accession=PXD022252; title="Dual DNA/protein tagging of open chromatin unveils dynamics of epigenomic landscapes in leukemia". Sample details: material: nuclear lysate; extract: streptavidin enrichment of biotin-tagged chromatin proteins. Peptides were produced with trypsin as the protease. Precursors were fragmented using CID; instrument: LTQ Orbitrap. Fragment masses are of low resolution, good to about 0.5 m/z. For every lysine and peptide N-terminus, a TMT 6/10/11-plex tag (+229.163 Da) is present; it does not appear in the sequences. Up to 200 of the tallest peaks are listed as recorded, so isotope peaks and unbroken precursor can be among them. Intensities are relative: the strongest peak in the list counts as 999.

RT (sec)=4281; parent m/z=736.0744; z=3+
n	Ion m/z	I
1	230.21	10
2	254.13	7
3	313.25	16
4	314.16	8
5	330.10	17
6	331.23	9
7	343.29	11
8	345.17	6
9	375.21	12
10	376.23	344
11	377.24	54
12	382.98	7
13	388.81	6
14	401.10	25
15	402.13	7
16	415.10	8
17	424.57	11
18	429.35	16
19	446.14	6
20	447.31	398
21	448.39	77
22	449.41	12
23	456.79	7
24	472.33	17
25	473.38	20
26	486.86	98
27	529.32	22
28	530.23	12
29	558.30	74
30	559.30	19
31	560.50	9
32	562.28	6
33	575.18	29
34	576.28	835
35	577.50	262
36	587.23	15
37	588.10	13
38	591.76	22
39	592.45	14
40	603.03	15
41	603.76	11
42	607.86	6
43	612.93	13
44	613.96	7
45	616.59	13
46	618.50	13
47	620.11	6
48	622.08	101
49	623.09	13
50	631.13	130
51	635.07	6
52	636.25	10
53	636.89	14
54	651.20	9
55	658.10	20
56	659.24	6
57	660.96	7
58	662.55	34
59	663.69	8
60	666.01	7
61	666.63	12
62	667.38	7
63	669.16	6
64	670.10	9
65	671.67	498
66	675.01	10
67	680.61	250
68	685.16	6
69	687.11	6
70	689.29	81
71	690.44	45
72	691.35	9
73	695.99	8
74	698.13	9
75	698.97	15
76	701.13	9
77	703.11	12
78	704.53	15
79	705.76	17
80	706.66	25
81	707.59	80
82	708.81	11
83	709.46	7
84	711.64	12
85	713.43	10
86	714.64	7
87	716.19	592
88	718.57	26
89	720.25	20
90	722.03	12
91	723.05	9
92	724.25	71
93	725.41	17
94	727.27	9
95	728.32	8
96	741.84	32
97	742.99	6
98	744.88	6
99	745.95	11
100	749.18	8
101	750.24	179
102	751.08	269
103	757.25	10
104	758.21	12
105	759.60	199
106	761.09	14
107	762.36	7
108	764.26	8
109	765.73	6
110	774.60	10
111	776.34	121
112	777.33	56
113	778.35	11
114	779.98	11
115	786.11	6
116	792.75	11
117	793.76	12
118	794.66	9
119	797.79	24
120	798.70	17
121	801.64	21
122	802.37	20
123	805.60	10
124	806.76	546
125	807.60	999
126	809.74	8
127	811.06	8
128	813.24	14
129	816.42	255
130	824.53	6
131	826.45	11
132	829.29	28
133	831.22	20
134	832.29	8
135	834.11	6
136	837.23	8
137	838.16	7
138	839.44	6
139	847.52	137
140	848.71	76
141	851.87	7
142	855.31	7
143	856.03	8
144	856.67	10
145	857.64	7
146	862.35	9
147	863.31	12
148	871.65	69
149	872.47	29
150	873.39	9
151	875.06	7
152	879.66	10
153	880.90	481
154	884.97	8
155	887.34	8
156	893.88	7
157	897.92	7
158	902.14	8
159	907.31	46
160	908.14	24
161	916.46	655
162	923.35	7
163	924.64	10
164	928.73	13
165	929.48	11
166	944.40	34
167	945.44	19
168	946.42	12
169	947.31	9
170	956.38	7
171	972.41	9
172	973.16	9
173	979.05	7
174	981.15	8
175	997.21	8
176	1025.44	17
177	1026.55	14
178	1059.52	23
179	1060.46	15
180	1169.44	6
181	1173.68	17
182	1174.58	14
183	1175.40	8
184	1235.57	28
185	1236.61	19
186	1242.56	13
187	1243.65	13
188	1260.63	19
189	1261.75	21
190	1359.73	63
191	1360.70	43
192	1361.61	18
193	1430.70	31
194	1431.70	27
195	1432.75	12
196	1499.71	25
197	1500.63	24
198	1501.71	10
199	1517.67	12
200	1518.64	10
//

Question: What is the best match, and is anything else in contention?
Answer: LWSTNLDNSVASIEAK
Est. probability: 0.99

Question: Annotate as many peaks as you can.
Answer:
- y1, 376.23
- y2, 447.31
- y3, 576.28
- y4, 689.29
- y5, 776.34
- y6, 847.52
- b2, 529.32
- b6, 944.40
- b7, 1059.52
- b9++, 631.13
- b10, 1359.73
- b10++, 680.61
- b11, 1430.70
- b11++, 716.19
- b12++, 759.60
- b13++, 816.42
- b14++, 880.90
- b15++, 916.46
- y3-H2O, 558.30
- b9-H2O++, 622.08
- b10-H2O++, 671.67
- b12-H2O, 1499.71
- b12-H2O++, 750.24
- b13-H2O++, 806.76
- y1 isotope, 377.24
- y2 isotope, 448.39
- y3-H2O isotope, 559.30
- y4 isotope, 690.44
- y5 isotope, 777.33
- y6 isotope, 848.71
- b6 isotope, 945.44
- b7 isotope, 1060.46
- b10 isotope, 1360.70
- b11 isotope, 1431.70
- b12-H2O isotope, 1500.63